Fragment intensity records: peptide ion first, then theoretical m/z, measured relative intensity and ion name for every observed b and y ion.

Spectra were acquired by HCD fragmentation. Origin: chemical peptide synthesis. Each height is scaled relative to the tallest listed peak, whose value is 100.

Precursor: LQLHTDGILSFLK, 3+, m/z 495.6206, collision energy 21
147.113	6	y1
242.150	33	b2
246.650	1	b4^2
247.652	2	y4^2
260.197	3	y2
297.174	4	b5^2
304.194	22	y5^2
354.687	11	b6^2
355.234	1	b3
360.736	2	y6^2
383.198	5	b7^2
389.247	1	y7^2
407.265	6	y3
439.740	12	b8^2
492.293	5	b4
494.297	44	y4
496.282	100	b9^2
497.284	5	y9^2
539.798	2	b10^2
565.814	13	y10^2
593.341	1	b5
607.381	60	y5
622.356	100	y11^2
669.874	1	b12^2
686.385	41	y12^2
708.367	2	b6
720.465	2	y6
765.389	18	b7
777.487	7	y7
878.473	19	b8
892.514	3	y8
991.557	1	b9
993.562	5	y9
1078.589	1	b10
1130.620	1	y10
1225.658	1	b11

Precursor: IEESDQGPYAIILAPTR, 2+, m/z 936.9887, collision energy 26
175.119	5	y1
243.134	33	b2
276.167	1	y2
372.177	15	b3
373.219	100	y3
444.257	73	y4
459.209	5	b4
557.341	45	y5
557.835	2	y10^2
574.235	11	b5
586.345	1	y11^2
650.375	2	y12^2
670.425	52	y6
702.294	11	b6
707.888	1	y13^2
751.404	1	y14^2
759.316	10	b7
783.509	24	y7
815.925	2	y15^2
854.546	14	y8
856.368	1	b8
880.447	1	y16^2
1017.609	2	y9
1019.432	2	b9
1090.469	8	b10
1114.662	41	y10
1171.683	56	y11
1203.553	7	b11
1299.742	13	y12
1316.637	4	b12
1414.769	8	y13
1429.721	2	b13
1500.758	2	b14
1501.801	11	y14
1630.844	4	y15
1759.886	1	y16

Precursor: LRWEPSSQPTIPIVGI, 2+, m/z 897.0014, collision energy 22
132.102	1	y1
189.123	2	y2
270.192	1	b2
288.192	14	y3
401.276	1	y4
456.272	1	b3
492.749	1	b8^2
498.329	100	y5
541.275	1	b9^2
585.314	8	b4
591.799	3	b10^2
611.413	2	y6
648.341	14	b11^2
682.367	1	b5
696.867	12	b12^2
753.409	19	b13^2
769.399	1	b6
802.943	30	b14^2
809.513	13	y8
831.454	11	b15^2
840.459	1	y15^2
856.431	2	b7
937.572	1	y9
984.490	21	b8
1024.604	1	y10
1182.590	4	b10
1208.688	3	y12
1295.674	79	b11
1505.811	7	b13
1523.810	1	y14

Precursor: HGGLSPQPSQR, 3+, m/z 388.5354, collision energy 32
175.119	19	y1
195.088	15	b2
244.135	7	y4^2
252.109	11	b3
303.178	3	y2
365.193	17	b4
390.210	15	y3
452.225	52	b5
487.262	100	y4
549.278	2	b6
615.321	2	y5
677.337	2	b7

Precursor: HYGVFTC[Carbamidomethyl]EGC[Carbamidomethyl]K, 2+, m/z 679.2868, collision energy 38
147.113	26	y1
301.130	100	b2
307.143	31	y2
358.151	16	b3
364.165	48	y3
457.219	16	b4
493.208	23	y4
604.288	11	b5
653.238	32	y5
754.286	35	y6
865.366	5	b7
901.354	28	y7
1000.423	6	y8
1051.430	3	b9
1057.444	35	y9
1220.507	20	y10